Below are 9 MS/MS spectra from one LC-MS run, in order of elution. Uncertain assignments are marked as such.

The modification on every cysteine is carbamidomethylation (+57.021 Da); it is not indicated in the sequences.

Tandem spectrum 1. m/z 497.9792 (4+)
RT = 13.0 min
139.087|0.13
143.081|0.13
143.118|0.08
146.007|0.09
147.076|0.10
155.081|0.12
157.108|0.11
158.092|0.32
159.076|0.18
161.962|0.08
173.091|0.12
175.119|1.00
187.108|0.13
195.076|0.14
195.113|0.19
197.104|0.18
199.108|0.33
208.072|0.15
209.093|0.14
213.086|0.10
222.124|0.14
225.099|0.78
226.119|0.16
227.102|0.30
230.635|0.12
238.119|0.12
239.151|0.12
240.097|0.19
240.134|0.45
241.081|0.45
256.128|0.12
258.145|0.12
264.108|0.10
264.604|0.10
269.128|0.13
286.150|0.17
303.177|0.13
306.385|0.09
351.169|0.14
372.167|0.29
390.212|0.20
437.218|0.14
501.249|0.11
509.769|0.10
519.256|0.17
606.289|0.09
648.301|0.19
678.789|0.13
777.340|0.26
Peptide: SHFASAEPEQKEEESQR [secure, 99%]
Calculated monoisotopic mass: 1987.8872 Da; Cleavages seen: 8 of 16; Observed mass: 1987.888 Da
Fragment assignments:
157.108  y_1-H2O
158.092  y_1-NH3
159.076  int(AS)
175.119  y_1
197.104  a_2
199.108  int(EP-CO)
209.093  int(EP-H2O)
225.099  b_2
227.102  int(EP)
240.134  int(KE-H2O)
258.145  int(KE)
286.150  y_2-NH3
303.177  y_2
372.167  b_3
390.212  y_3
501.249  y_4-H2O
519.256  y_4
648.301  y_5
777.340  y_6

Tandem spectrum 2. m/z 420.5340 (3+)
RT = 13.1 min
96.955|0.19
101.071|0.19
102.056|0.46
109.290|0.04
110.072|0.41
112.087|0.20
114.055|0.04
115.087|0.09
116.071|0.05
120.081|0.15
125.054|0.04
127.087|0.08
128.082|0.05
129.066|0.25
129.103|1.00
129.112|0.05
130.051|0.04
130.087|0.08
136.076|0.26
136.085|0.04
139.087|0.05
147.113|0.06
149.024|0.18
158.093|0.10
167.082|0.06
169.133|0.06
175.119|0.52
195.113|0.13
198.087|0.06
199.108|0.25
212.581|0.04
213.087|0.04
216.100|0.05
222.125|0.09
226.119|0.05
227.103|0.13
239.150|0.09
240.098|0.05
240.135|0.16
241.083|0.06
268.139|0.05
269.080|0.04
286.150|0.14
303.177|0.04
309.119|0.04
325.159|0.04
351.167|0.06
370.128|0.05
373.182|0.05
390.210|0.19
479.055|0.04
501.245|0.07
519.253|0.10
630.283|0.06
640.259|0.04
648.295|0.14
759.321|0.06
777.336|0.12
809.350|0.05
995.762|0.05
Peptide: PEQKEEESQR [secure, 99%]
Calculated monoisotopic mass: 1258.5790 Da; Cleavages seen: 7 of 9; Observed mass: 1258.580 Da
Fragment assignments:
101.071  immonium Q
102.056  immonium E
112.087  immonium R-NH3
129.112  immonium R
158.093  y_1-NH3
175.119  y_1
199.108  a_2
227.103  b_2
286.150  y_2-NH3
303.177  y_2
373.182  y_3-NH3
390.210  y_3
501.245  y_4-H2O
519.253  y_4
630.283  y_5-H2O
648.295  y_5
759.321  y_6-H2O
777.336  y_6

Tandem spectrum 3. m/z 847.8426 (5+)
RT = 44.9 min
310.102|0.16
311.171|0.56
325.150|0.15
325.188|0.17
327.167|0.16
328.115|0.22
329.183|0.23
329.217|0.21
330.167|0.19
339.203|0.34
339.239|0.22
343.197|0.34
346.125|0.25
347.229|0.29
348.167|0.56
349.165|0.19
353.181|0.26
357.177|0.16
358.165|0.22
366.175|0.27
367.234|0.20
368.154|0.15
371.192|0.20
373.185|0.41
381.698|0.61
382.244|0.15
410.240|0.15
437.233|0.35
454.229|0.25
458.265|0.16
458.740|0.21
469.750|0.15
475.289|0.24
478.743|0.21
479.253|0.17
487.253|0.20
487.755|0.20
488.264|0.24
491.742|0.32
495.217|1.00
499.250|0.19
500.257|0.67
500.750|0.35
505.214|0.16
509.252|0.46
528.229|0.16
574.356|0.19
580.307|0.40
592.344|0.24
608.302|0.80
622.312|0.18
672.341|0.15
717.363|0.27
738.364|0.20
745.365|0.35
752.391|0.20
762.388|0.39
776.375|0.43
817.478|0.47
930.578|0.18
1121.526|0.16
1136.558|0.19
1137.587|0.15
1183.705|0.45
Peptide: HVEEIHK[+43.0058]TIETDLSPTATQQQHVEEKPGVIGSVVQTVK [outside chance, 20%]; alternatively HVEEIHKTIETDLSPTATQQQHVEEK[+43.0058]PGVIGSVVQTVK [outside chance, 10%]
Observed mass: 4234.177 Da
Fragment assignments (first sequence):
311.171  int(VQT-H2O)
328.115  int(ETD-H2O)
329.183  int(VQT)
329.217  y_3-H2O
330.167  int(TDL)
343.197  int(GSVV)
346.125  int(ETD)
347.229  y_3
348.167  b_3-H2O
357.177  int(SPTA)
366.175  b_3
367.234  int(PGVI)
371.192  int(PTAT)
373.185  b_6²⁺
382.244  int(KPGV)
454.229  b_11³⁺
458.265  y_4-NH3
458.740  b_7²⁺
475.289  y_4
495.217  b_4
499.250  int(PTATQ)
500.257  b_8-H2O²⁺
500.750  b_8-NH3²⁺
509.252  b_8²⁺
574.356  y_5
580.307  a_5
592.344  y_12²⁺
608.302  b_5
672.341  b_11-NH3²⁺
717.363  a_6
738.364  b_12²⁺
745.365  b_6
817.478  y_8
930.578  y_9
1137.587  y_21-NH3²⁺
1183.705  y_12

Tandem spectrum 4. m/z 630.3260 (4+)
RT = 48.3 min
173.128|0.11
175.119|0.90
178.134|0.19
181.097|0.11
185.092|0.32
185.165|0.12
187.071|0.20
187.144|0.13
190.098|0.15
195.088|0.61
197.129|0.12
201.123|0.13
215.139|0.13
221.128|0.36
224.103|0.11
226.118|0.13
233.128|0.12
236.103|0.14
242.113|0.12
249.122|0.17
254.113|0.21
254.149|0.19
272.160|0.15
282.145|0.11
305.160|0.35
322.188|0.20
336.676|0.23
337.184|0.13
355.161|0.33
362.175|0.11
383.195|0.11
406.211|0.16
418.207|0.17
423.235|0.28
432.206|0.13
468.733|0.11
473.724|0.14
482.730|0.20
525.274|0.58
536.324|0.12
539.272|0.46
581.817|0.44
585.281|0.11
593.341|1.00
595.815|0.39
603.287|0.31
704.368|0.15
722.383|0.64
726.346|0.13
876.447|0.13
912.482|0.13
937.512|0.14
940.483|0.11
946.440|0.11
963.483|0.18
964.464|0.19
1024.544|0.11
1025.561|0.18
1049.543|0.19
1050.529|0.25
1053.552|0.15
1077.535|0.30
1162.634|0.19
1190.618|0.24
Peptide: unknown
Observed mass: 2517.275 Da

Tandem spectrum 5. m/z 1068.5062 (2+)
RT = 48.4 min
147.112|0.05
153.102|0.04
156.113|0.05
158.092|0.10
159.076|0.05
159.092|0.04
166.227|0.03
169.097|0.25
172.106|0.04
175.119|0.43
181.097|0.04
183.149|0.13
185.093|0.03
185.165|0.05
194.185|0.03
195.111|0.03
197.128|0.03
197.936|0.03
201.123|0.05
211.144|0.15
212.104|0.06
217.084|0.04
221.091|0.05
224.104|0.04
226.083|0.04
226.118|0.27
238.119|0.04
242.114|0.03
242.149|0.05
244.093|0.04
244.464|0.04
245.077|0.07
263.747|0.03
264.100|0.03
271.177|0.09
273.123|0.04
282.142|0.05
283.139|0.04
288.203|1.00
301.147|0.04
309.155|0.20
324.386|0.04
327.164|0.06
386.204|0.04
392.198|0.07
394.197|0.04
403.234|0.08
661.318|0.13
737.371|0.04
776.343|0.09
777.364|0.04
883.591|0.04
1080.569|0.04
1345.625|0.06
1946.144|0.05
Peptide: LPAGTTSYLVNQDDEEDLR [favoured, 80%]
Observed mass: 2134.998 Da
Fragment assignments:
158.092  y_1-NH3
159.076  int(GT)
169.097  int(PA)
175.119  y_1
183.149  a_2
211.144  b_2
217.084  int(DE-CO)
226.118  int(PAG)
244.093  int(QD)
245.077  int(DE)
271.177  y_2-NH3
288.203  y_2
327.164  int(PAGT)
386.204  y_3-NH3
403.234  y_3
661.318  y_5
776.343  y_6
1345.625  y_11

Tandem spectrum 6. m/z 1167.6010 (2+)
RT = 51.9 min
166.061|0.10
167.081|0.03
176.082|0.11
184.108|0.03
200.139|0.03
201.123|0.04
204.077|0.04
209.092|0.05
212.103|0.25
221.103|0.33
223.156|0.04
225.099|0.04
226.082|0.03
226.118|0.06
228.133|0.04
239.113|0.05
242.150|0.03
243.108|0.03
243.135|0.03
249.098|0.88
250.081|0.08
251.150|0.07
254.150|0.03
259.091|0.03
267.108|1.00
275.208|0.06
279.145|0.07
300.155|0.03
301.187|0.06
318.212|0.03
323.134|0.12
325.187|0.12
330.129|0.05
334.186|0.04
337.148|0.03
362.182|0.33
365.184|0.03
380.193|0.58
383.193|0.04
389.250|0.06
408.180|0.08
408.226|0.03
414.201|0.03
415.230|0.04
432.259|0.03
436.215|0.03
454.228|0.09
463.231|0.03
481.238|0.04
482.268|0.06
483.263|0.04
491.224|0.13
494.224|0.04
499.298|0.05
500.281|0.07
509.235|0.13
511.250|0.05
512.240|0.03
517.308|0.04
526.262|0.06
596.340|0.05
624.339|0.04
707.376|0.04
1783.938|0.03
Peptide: EHLEHNLEGLTVEEAIQNKK at M+3 [favoured, 65%]; alternatively EHLEHN[+0.9840]LEGLTVEEAIQNKK at M+2 [outside chance, 25%]
Observed mass: 2333.187 Da (M+3 peak)
Fragment assignments (first sequence):
200.139  int(NL-CO)
201.123  int(TV)
223.156  int(HL-CO)
228.133  int(NL)
239.113  a_2
242.150  int(IQ)
243.108  int(QN)
243.135  int(LE)
249.098  b_2-H2O
251.150  int(HL)
259.091  int(EE)
267.108  b_2
275.208  y_2
300.155  int(LEG)
330.129  int(EEA)
362.182  b_3-H2O
380.193  b_3
389.250  y_3
414.201  int(NLEG)
481.238  a_4
491.224  b_4-H2O
499.298  y_4-H2O
500.281  y_4-NH3
509.235  b_4
517.308  y_4

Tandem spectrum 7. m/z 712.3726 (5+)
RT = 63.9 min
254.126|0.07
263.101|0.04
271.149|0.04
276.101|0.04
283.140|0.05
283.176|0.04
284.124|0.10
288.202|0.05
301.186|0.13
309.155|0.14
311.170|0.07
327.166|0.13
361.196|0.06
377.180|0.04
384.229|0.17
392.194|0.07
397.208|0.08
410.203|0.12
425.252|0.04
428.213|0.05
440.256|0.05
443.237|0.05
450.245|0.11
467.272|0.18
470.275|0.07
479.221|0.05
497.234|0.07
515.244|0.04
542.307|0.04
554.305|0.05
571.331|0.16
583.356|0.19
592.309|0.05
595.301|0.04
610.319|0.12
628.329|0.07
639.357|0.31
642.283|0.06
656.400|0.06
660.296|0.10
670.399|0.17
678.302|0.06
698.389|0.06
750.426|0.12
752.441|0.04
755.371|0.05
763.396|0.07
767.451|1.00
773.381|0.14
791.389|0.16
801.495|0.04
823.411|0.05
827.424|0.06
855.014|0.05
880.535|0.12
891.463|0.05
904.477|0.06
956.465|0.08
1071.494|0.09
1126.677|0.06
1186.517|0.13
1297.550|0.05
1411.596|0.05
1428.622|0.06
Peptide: IPAGTTSYLVNQDDEEDLRVVDFVIPVNRPGK at M+1 [probable, 90%]
Calculated monoisotopic mass: 3555.8209 Da; Cleavages seen: 10 of 31; Observed mass: 3556.827 Da (M+1 peak)
Fragment assignments:
263.101  int(DF)
271.149  int(NR)
283.176  y_3-H2O
301.186  y_3
311.170  int(PVN)
327.166  int(PAGT)
384.229  y_7²⁺
428.213  int(PAGTT)
467.272  int(PVNR)
470.275  int(RVVD)
515.244  int(PAGTTS)
554.305  y_5-NH3
571.331  y_5
610.319  b_7-H2O
628.329  b_7
670.399  y_6
750.426  y_7-NH3
763.396  a_8
767.451  y_7
773.381  b_8-H2O
791.389  b_8
855.014  y_15²⁺
880.535  y_8
904.477  b_9
1126.677  y_10

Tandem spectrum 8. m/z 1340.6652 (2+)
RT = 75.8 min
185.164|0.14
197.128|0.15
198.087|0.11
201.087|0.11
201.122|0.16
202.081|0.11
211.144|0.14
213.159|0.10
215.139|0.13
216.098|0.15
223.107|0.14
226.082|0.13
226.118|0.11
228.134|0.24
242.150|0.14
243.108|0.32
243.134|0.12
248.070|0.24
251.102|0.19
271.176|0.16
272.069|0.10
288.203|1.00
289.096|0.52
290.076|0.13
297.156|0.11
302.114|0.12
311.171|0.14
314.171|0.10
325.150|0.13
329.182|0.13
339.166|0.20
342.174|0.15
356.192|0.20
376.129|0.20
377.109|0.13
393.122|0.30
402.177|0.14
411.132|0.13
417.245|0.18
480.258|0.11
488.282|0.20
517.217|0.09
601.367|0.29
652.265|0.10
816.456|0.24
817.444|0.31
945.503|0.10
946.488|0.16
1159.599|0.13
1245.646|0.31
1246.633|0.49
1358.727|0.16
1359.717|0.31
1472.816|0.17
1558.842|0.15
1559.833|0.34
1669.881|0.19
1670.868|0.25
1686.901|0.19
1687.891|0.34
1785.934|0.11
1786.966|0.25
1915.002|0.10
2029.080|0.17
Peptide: YSCQLNQVQSLISNVESQ[+0.9840]LAEIR [favoured, 65%]; alternatively YSCQLNQVQSLISN[+0.9840]VESQLAEIR [outside chance, 30%]
Observed mass: 2679.316 Da
Fragment assignments (first sequence):
198.087  int(QS-H2O)
201.087  int(AE)
201.122  int(SL)
202.081  int(SN)
215.139  int(Q[+0.9840]L-CO)
216.098  int(QS)
223.107  a_2
228.134  int(LN)
242.150  int(QL)
243.108  int(NQ)
243.134  int(Q[+0.9840]L)
248.070  int(SC)
251.102  b_2
271.176  y_2-NH3
288.203  y_2
289.096  int(CQ)
311.171  int(QSL-H2O)
314.171  int(Q[+0.9840]LA)
329.182  int(QSL)
356.192  int(QLN)
376.129  int(SCQ)
393.122  b_3-H2O
411.132  b_3
417.245  y_3
488.282  y_4
601.367  y_5
652.265  b_5
817.444  y_7
946.488  y_8
1159.599  y_10
1246.633  y_11
1359.717  y_12
1472.816  y_13
1559.833  y_14
1669.881  y_15-H2O
1670.868  y_15-NH3
1687.891  y_15
1786.966  y_16
1915.002  y_17
2029.080  y_18

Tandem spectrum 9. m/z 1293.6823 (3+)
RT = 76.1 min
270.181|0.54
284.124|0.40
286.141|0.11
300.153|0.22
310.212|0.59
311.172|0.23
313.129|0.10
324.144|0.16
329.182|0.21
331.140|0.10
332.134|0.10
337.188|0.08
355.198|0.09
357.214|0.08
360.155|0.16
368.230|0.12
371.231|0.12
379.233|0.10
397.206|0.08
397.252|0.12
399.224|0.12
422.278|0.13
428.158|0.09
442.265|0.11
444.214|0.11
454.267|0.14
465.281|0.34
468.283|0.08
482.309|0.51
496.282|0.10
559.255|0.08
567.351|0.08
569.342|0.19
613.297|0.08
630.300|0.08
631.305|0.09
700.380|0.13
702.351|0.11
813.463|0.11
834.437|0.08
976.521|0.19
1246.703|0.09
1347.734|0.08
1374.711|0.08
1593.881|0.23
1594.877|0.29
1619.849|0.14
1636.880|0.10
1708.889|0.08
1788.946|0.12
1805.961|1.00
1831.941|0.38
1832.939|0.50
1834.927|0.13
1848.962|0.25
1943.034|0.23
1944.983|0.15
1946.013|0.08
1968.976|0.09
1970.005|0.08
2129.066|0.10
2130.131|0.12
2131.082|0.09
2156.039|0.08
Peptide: no confident match
Observed mass: 3878.025 Da

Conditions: Protease used: trypsin. The peptide ions were fragmented by HCD.